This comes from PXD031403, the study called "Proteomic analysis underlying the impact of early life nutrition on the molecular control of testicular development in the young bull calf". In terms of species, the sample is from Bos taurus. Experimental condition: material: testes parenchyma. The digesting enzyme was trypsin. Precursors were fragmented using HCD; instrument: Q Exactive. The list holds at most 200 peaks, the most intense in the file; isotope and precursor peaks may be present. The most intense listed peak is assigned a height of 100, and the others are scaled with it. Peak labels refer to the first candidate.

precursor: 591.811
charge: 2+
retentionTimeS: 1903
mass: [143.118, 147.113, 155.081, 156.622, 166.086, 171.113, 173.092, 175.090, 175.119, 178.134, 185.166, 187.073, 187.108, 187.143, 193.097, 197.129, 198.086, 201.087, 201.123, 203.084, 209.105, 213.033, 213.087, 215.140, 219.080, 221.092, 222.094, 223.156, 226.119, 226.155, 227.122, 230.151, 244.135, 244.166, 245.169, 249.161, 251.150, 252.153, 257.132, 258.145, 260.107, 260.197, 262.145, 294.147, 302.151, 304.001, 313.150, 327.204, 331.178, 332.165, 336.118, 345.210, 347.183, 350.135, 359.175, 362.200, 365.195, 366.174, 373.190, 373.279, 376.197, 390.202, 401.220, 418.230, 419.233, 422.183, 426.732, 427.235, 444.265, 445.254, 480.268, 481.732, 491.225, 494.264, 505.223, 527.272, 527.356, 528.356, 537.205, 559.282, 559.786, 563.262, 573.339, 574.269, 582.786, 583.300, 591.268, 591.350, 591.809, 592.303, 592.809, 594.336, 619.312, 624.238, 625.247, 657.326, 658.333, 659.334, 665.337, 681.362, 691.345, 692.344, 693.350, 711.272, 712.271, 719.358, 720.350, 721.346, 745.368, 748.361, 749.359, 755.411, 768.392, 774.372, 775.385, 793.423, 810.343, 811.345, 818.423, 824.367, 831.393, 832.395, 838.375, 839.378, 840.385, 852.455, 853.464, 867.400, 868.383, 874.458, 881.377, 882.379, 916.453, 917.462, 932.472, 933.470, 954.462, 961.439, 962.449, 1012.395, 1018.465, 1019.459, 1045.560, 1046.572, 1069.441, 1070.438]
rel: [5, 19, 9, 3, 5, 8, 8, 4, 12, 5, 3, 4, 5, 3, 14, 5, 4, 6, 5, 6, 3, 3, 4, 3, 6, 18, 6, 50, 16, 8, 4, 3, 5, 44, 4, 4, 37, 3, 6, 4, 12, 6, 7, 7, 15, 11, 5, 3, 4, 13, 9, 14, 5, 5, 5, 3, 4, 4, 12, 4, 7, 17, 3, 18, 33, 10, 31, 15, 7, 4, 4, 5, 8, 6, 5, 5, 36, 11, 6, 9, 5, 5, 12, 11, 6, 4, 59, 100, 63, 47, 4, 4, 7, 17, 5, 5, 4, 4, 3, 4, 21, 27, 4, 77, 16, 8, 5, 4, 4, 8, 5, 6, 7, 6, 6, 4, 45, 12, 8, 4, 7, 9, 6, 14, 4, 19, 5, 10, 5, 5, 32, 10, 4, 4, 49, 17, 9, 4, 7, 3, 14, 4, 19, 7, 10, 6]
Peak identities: y(1) = 147.113, y(4) = 390.202, y(5) = 505.223, y(7) = 719.358, y(8) = 818.423, y(9) = 932.472, y(10) = 1045.560, b(2) = 251.150, b(3) = 365.195, b(7) = 793.423, y(2)-18 = 258.145, b(3)-18 = 347.183, a(2) = 223.156, prec-17^2+ = 583.300, prec^2+ = 591.809, b(2) M+1 = 252.153, y(9) M+1 = 933.470, y(10) M+1 = 1046.572
Call: HINVTIDGGEK (confident)
PTMs: none
Formula: C50H83N15O18
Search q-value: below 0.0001
Protein match: Multidrug resistance-associated protein 1 (ABCC1, Q8HXQ5)
Residues: 1311-1321
Taxon: Bos taurus
Precursor neutral mass: 1181.607 Da
Order taken from the database: T5-I6, G8-E10
Likely also present: YGESSYSLM(+15.99)K, 2+, precursor 590.76. Ions: b(2) = 221.092, y(2) = 294.147, b(3) = 350.135, y(4) = 494.264, y(5) = 657.326, y(7) = 831.393